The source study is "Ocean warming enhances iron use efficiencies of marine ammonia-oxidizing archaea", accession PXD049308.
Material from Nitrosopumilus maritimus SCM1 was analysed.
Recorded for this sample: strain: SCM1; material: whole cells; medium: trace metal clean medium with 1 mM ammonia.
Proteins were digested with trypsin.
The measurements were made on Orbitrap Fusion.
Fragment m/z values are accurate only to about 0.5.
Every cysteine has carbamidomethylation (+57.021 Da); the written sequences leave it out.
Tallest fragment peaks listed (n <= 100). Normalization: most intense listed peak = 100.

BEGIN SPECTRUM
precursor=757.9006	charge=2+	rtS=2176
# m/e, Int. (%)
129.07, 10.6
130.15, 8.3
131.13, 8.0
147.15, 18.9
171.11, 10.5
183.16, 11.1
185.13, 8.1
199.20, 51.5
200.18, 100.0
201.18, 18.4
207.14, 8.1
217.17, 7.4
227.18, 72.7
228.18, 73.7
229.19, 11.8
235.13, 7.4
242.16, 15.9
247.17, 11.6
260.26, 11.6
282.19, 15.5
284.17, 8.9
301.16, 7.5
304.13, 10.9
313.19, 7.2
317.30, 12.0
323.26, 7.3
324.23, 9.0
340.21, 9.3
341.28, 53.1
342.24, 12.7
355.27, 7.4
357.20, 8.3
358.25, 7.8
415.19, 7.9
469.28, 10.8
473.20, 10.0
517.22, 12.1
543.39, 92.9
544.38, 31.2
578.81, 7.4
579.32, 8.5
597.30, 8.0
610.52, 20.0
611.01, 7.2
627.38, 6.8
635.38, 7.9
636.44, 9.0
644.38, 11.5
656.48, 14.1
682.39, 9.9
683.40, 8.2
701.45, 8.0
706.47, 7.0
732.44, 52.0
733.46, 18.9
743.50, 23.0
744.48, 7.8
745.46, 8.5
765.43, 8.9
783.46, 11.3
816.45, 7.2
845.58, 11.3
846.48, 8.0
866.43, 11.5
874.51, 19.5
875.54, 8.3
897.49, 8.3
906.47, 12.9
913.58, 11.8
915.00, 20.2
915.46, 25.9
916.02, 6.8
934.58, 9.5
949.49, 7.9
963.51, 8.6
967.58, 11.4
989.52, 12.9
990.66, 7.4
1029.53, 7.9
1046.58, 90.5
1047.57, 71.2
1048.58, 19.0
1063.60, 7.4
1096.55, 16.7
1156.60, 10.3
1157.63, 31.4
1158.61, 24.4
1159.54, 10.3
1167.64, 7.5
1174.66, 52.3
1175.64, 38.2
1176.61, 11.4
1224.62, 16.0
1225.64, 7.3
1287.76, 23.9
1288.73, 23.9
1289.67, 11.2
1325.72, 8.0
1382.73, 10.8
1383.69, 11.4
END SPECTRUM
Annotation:
| m/z | ion |
|---|---|
| 129.07 | y1-H2O+ |
| 147.15 | y1+ |
| 200.18 | a2+ |
| 228.18 | b2+ |
| 242.16 | y2-H2O+ |
| 260.26 | y2+ |
| 313.19 | a3+ |
| 317.30 | y3+ |
| 323.26 | b3-H2O+ |
| 324.23 | b3-NH3+ |
| 341.28 | b3+ |
| 469.28 | b4+ |
| 543.39 | y5+ |
| 544.38 | y5+ isotope |
| 578.81 | y11-H2O++ |
| 635.38 | y12-H2O++ |
| 644.38 | y12++ |
| 656.48 | y6+ |
| 743.50 | y7+ |
| 874.51 | y8+ |
| 875.54 | y8+ isotope |
| 989.52 | y9+ |
| 990.66 | y9+ isotope |
| 1029.53 | y10-NH3+ |
| 1046.58 | y10+ |
| 1047.57 | y10+ isotope |
| 1156.60 | y11-H2O+ |
| 1157.63 | y11-NH3+ |
| 1158.61 | y11-NH3+ isotope |
| 1174.66 | y11+ |
| 1175.64 | y11+ isotope |
| 1287.76 | y12+ |
| 1288.73 | y12+ isotope |
Best hit: NLLQGDMSLPEGLK
Assignment confidence: near certain
Mods: none; Explained intensity: 52%; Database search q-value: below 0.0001; Species: Nitrosopumilus maritimus; Neutral mass: 1513.787 Da; Stretches of unproven order: N1-L2, P10-E11